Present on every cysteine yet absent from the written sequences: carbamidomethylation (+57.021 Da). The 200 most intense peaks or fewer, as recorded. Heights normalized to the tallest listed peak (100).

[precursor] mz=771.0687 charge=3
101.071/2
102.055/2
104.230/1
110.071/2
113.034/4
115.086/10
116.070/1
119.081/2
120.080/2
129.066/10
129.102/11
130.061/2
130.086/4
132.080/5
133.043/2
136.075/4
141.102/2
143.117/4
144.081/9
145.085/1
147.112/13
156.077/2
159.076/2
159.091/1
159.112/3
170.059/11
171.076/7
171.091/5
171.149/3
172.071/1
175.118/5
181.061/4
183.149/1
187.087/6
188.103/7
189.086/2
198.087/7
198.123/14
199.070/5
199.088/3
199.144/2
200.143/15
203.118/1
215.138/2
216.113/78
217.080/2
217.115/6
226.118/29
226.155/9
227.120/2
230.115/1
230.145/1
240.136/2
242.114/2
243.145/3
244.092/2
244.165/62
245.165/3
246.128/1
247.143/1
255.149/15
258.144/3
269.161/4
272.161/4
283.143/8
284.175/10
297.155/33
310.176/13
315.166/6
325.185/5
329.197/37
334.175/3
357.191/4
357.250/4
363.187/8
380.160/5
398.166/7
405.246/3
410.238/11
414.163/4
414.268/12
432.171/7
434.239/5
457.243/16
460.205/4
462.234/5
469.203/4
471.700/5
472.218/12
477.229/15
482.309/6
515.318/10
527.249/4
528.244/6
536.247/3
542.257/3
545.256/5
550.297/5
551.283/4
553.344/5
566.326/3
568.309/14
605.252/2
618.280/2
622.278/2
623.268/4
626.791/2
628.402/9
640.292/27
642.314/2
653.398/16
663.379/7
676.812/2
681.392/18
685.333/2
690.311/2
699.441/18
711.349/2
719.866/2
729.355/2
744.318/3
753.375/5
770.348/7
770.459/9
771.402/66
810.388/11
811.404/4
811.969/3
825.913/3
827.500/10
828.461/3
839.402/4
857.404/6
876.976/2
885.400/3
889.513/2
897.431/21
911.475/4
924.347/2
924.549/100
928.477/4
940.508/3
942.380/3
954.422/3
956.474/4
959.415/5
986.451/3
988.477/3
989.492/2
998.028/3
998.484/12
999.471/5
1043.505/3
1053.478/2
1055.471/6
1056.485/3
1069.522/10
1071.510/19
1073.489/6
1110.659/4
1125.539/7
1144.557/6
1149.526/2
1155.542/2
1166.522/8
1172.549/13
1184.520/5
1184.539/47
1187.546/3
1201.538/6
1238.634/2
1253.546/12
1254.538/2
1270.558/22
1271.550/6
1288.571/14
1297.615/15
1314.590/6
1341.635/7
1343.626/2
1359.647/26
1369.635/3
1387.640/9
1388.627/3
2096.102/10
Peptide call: TNTDQENRLESVPQALTGLPK
Reliability: 0.99
Modifications: none | Error: +1.2 ppm | Intensity explained: 34% | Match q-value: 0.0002 | Neutral mass: 2310.184 Da | Residues whose order the peaks leave open: T1-N2, Q5-E6, N7-R8, L9-E10
Annotated peaks: 101.071 = Q immonium | 102.055 = E immonium | 129.102 = y1-18 | 130.086 = y1-17 | 147.112 = y1 | 188.103 = a2 | 198.087 = b2-18 | 199.070 = b2-17 | 226.155 = y2-18 | 244.165 = y2 | 245.165 = y2+i | 272.161 = internal LTG | 297.155 = internal PQA | 325.185 = internal VPQ | 357.250 = y3 | 405.246 = y8-18^2 | 410.238 = internal PQAL | 414.163 = b4-18 | 414.268 = y4 | 432.171 = b4 | 471.700 = b8-17^2 | 515.318 = y5 | 528.244 = b9-17^2 | 568.309 = internal PQALTG | 628.402 = y6 | 699.441 = y7 | 811.969 = y15^2 | 827.500 = y8 | 924.549 = y9 | 940.508 = y17^2 | 959.415 = b8 | 998.028 = y18^2 | 1055.471 = b9-17 | 1110.659 = y11 | 1184.520 = b10-17 | 1201.538 = b10 | 1270.558 = b11-18 | 1288.571 = b11 | 1359.647 = a12 | 1369.635 = b12-18 | 1387.640 = b12 | 2096.102 = y19

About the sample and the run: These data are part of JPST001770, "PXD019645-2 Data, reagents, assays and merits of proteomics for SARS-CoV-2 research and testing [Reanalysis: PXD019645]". Proteolysis was carried out with trypsin. The data come from Orbitrap Fusion Lumos.